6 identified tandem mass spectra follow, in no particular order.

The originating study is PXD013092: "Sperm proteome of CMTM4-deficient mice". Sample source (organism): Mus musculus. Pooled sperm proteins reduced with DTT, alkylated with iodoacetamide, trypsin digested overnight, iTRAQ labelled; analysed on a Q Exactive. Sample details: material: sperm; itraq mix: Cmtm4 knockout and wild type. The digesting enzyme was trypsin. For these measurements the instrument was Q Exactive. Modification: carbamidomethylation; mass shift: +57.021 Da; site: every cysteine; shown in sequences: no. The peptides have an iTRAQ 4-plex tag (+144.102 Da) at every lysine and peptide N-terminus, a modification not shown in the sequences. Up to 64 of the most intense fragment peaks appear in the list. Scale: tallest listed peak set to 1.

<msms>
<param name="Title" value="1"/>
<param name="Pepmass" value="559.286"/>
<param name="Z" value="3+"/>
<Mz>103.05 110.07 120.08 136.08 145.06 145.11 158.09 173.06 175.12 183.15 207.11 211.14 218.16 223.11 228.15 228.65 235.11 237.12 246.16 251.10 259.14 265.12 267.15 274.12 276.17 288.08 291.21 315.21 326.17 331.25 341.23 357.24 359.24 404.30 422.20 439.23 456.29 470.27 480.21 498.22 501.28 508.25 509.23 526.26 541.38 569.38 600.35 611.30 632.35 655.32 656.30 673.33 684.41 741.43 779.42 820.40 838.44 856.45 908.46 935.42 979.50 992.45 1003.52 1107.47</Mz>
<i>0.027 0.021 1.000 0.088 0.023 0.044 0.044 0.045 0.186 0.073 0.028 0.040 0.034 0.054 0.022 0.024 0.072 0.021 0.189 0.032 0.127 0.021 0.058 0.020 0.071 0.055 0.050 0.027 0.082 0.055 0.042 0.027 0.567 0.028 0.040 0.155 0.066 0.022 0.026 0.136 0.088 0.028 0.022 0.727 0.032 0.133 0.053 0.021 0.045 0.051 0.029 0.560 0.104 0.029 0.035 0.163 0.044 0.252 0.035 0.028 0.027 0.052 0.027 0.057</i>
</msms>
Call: TIPIDGDFFSYTR - high, 99%
Identified fragments:
m/z 175.12: y1+
m/z 276.17: y2+
m/z 439.23: y3+
m/z 526.26: y4+
m/z 673.33: y5+
m/z 820.40: y6+
m/z 935.42: y7+
m/z 992.45: y8+
m/z 1107.47: y9+
m/z 246.16: b1+
m/z 359.24: b2+
m/z 456.29: b3+
m/z 569.38: b4+
m/z 684.41: b5+
m/z 741.43: b6+
m/z 856.45: b7+
m/z 1003.52: b8+
m/z 158.09: y1-NH3+
m/z 259.14: y2-NH3+
m/z 422.20: y3-NH3+
m/z 508.25: y4-H2O+
m/z 509.23: y4-NH3+
m/z 655.32: y5-H2O+
m/z 656.30: y5-NH3+
m/z 341.23: b2-H2O+
m/z 838.44: b7-H2O+
m/z 218.16: a1+
m/z 331.25: a2+
m/z 541.38: a4+
m/z 145.06: int(DG-CO)
m/z 173.06: int(DG)
m/z 183.15: int(IP-CO)
m/z 207.11: int(FS-CO)
m/z 211.14: int(IP)
m/z 223.11: int(SY-CO)
m/z 235.11: int(FS)
m/z 237.12: int(YT-CO)
m/z 251.10: int(SY)
m/z 265.12: int(YT)
m/z 288.08: int(DGD)
m/z 326.17: int(PID)
m/z 498.22: int(PIDGD)
m/z 120.08: Imm-F
m/z 136.08: Imm-Y
m/z 145.11: whole tag

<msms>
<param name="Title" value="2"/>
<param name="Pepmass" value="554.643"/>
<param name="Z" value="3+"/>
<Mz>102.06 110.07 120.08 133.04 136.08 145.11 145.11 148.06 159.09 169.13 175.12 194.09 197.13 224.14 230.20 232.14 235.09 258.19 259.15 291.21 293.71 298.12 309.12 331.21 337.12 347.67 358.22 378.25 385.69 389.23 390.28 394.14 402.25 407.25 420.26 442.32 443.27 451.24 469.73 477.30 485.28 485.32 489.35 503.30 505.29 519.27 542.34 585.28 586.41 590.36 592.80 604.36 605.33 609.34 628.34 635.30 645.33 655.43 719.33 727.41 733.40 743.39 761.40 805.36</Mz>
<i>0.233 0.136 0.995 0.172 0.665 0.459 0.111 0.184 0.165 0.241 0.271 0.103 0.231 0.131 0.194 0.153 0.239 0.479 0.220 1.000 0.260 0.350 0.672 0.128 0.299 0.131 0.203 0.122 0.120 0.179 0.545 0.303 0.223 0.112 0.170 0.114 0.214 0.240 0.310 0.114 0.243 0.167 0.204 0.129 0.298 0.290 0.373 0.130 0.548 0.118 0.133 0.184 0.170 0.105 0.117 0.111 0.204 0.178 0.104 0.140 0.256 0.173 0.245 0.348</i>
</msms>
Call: VAAGVLCELAQDK - fairly high, 90%
Identified fragments:
m/z 291.21: y1+
m/z 605.33: y4+
m/z 443.27: b4+
m/z 542.34: b5+
m/z 655.43: b6+
m/z 102.06: Imm-E
m/z 133.04: Imm-C(cam)
m/z 145.11: whole tag

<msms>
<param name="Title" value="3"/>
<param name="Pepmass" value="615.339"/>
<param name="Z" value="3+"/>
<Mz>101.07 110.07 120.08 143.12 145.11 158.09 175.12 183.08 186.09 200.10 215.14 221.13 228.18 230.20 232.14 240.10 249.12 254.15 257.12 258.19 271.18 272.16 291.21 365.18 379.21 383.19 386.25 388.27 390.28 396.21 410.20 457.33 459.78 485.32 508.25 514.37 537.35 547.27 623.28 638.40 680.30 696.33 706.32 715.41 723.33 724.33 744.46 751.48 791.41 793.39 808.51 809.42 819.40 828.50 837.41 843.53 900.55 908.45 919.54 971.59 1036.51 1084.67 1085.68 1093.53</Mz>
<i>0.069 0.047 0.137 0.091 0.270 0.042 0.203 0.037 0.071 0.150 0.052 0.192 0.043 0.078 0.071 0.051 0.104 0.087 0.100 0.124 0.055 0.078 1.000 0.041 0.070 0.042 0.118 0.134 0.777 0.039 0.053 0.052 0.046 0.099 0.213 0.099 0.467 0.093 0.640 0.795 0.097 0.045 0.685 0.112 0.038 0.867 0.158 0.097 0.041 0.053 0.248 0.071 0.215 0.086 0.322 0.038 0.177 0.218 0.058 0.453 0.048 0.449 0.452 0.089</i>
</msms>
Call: SFEDTIAQGITFVK - high, 99%
Identified fragments:
m/z 291.21: y1+
m/z 390.28: y2+
m/z 537.35: y3+
m/z 638.40: y4+
m/z 751.48: y5+
m/z 808.51: y6+
m/z 232.14: b1+
m/z 379.21: b2+
m/z 508.25: b3+
m/z 623.28: b4+
m/z 724.33: b5+
m/z 837.41: b6+
m/z 908.45: b7+
m/z 1036.51: b8+
m/z 1093.53: b9+
m/z 919.54: y7-NH3+
m/z 459.78: y7-H2O++
m/z 706.32: b5-H2O+
m/z 819.40: b6-H2O+
m/z 696.33: a5+
m/z 809.42: a6+
m/z 158.09: int(QG-CO)
m/z 186.09: int(QG)
m/z 200.10: int(AQ)
m/z 215.14: int(TI)
m/z 221.13: int(TF-CO)
m/z 249.12: int(TF)
m/z 254.15: int(GIT-H2O)
m/z 257.12: int(AQG)
m/z 272.16: int(GIT)
m/z 101.07: Imm-Q
m/z 120.08: Imm-F
m/z 145.11: whole tag

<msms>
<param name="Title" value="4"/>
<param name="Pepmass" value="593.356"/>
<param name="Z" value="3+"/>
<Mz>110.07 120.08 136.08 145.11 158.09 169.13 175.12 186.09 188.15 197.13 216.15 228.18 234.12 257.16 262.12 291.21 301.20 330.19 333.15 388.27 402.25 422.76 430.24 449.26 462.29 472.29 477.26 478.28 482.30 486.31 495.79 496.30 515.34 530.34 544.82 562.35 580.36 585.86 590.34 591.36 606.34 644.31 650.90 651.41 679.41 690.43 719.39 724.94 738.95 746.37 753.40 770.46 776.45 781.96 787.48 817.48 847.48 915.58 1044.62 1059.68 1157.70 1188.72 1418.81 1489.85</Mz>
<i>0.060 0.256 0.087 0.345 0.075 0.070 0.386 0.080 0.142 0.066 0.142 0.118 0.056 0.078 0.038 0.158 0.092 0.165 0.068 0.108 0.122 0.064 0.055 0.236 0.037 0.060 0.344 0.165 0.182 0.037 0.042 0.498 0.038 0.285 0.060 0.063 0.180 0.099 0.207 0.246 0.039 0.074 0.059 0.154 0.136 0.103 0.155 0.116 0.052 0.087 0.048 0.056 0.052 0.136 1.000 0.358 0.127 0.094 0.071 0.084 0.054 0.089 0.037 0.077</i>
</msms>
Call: ANFLEKPVLGFVR - high, 99%
Identified fragments:
m/z 175.12: y1+
m/z 478.28: y4+
m/z 591.36: y5+
m/z 690.43: y6+
m/z 787.48: y7+
m/z 1059.68: y8+
m/z 530.34: y8++
m/z 1188.72: y9+
m/z 651.41: y10++
m/z 724.94: y11++
m/z 781.96: y12++
m/z 216.15: b1+
m/z 330.19: b2+
m/z 477.26: b3+
m/z 590.34: b4+
m/z 719.39: b5+
m/z 496.30: b6++
m/z 544.82: b7++
m/z 650.90: b9++
m/z 679.41: b10++
m/z 158.09: y1-NH3+
m/z 257.16: y2-NH3+
m/z 770.46: y7-NH3+
m/z 585.86: y9-H2O++
m/z 188.15: a1+
m/z 449.26: a3+
m/z 562.35: a4+
m/z 169.13: int(PV-CO)
m/z 197.13: int(PV)
m/z 234.12: int(NF-CO)
m/z 262.12: int(NF)
m/z 402.25: int(EK)
m/z 515.34: int(LEK)
m/z 120.08: Imm-F
m/z 145.11: whole tag

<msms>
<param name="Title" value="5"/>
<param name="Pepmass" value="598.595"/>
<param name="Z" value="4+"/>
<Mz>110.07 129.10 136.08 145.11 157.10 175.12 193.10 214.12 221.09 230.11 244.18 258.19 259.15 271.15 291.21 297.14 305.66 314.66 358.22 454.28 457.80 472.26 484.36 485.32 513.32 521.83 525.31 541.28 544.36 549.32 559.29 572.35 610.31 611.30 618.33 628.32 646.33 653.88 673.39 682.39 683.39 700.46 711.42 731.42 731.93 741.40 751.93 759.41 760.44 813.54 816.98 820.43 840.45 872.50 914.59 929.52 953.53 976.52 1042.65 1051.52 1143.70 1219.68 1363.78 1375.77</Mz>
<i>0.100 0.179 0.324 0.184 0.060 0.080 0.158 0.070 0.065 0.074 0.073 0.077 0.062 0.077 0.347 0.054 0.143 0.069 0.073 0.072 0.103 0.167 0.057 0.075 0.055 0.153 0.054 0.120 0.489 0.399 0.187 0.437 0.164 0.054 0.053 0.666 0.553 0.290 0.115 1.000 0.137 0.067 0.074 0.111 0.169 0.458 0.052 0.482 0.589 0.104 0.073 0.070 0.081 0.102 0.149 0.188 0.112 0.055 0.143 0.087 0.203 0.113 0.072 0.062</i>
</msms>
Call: VNNSSLIGVGYTQTLRPGVK - high, 99%
Identified fragments:
m/z 291.21: y1+
m/z 544.36: y4+
m/z 700.46: y5+
m/z 813.54: y6+
m/z 914.59: y7+
m/z 457.80: y7++
m/z 1042.65: y8+
m/z 521.83: y8++
m/z 1143.70: y9+
m/z 572.35: y9++
m/z 653.88: y10++
m/z 1363.78: y11+
m/z 682.39: y11++
m/z 731.93: y12++
m/z 760.44: y13++
m/z 816.98: y14++
m/z 244.18: b1+
m/z 358.22: b2+
m/z 472.26: b3+
m/z 559.29: b4+
m/z 646.33: b5+
m/z 759.41: b6+
m/z 872.50: b7+
m/z 929.52: b8+
m/z 513.32: y8-NH3++
m/z 673.39: y11-H2O++
m/z 751.93: y13-NH3++
m/z 541.28: b4-H2O+
m/z 628.32: b5-H2O+
m/z 741.40: b6-H2O+
m/z 618.33: a5+
m/z 731.42: a6+
m/z 129.10: int(GV-CO)
m/z 157.10: int(GV)
m/z 193.10: int(GY-CO)
m/z 214.12: int(GVG)
m/z 221.09: int(GY)
m/z 230.11: int(TQ)
m/z 136.08: Imm-Y
m/z 145.11: whole tag

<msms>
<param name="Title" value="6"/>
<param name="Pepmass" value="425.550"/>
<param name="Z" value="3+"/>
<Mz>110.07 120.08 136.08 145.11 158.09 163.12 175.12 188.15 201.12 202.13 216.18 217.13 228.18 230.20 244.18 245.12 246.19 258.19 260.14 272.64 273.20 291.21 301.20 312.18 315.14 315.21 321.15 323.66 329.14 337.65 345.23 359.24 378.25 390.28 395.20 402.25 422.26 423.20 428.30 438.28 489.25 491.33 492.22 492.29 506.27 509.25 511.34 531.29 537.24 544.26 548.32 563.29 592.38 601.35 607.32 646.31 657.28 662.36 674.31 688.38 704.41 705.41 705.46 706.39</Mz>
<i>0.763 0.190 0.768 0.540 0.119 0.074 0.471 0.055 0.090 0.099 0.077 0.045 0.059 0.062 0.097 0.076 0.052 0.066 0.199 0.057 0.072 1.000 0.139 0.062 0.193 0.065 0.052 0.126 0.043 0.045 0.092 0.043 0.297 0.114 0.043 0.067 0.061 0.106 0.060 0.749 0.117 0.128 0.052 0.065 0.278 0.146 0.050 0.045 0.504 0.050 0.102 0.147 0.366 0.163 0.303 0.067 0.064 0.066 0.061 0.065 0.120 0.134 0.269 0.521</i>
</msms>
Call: DYNHYFK - high, 99%
Identified fragments:
m/z 291.21: y1+
m/z 438.28: y2+
m/z 601.35: y3+
m/z 260.14: b1+
m/z 423.20: b2+
m/z 537.24: b3+
m/z 337.65: b4++
m/z 273.20: y1-H2O+
m/z 657.28: b4-NH3+
m/z 329.14: b4-NH3++
m/z 395.20: a2+
m/z 509.25: a3+
m/z 110.07: Imm-H
m/z 120.08: Imm-F
m/z 136.08: Imm-Y
m/z 145.11: whole tag